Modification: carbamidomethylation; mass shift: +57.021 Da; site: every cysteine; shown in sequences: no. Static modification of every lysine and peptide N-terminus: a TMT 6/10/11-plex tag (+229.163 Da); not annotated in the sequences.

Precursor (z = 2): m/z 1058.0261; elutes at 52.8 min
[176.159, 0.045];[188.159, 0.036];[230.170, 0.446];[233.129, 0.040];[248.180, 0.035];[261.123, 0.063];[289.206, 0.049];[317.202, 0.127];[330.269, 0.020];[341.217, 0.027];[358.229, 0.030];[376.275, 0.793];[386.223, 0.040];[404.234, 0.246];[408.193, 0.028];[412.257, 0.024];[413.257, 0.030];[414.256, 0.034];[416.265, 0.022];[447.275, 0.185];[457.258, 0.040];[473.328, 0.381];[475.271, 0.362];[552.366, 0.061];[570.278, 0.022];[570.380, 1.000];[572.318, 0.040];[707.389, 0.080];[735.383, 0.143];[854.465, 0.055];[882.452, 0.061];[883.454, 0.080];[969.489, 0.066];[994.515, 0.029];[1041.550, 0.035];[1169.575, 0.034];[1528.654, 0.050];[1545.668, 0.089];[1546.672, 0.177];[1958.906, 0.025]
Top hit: SSAPYFSAECTDPPK
Confidence: firm
Mods: only the fixed ones; Monoisotopic mass: 2114.0396 Da; Precursor error: -0.9 ppm
Marked peaks:
[176.159, 0.045] none;[188.159, 0.036] none;[230.170, 0.446] whole tag;[233.129, 0.040] internal PY-CO;[248.180, 0.035] none;[261.123, 0.063] internal PY;[289.206, 0.049] a1;[317.202, 0.127] b1;[330.269, 0.020] none;[341.217, 0.027] none;[358.229, 0.030] none;[376.275, 0.793] y1;[386.223, 0.040] b2-H2O;[404.234, 0.246] b2;[408.193, 0.028] internal PYF;[412.257, 0.024] none;[413.257, 0.030] none;[414.256, 0.034] none;[416.265, 0.022] none;[447.275, 0.185] a3;[457.258, 0.040] b3-H2O;[473.328, 0.381] y2;[475.271, 0.362] b3;[552.366, 0.061] y3-H2O;[570.278, 0.022] none;[570.380, 1.000] y3;[572.318, 0.040] b4;[707.389, 0.080] a5;[735.383, 0.143] b5;[854.465, 0.055] a6;[882.452, 0.061] b6;[883.454, 0.080] none;[969.489, 0.066] b7;[994.515, 0.029] none;[1041.550, 0.035] none;[1169.575, 0.034] b9;[1528.654, 0.050] none;[1545.668, 0.089] b12;[1546.672, 0.177] none;[1958.906, 0.025] none

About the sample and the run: The study covers Homo sapiens and Mus musculus. Sample details: method: TMT isobaric labelling, high pH reversed-phase fractionation, nanoLC-MS/MS DDA; fraction: fraction 10. Digestion of the proteins employed trypsin. Fragmented by HCD.